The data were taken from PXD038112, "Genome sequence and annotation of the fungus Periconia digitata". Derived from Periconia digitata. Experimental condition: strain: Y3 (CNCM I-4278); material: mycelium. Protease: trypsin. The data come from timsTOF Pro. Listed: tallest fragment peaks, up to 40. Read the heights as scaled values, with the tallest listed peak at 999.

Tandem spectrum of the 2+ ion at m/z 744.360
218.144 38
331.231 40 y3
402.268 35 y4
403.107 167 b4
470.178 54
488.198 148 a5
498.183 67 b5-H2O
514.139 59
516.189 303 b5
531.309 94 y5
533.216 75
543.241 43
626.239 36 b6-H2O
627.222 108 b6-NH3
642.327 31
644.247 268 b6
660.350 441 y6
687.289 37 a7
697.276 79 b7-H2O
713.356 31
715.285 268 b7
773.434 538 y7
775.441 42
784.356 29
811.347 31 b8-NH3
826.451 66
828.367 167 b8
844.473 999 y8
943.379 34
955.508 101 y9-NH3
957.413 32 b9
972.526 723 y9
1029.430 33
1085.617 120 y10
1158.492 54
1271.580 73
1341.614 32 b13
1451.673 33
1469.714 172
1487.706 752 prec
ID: GDDDLQAIEEAIAK (prob. 99%)
Chemical formula: C62H102N16O26 | Bonds covered: 9 of 13 | Protein match: Transketolase (PDIGIT_LOCUS14142, A0A9W4XQW2) | Protein positions: 221-234 | Taxon: Periconia digitata | Stretches of unproven order: G1-D4, I12-A13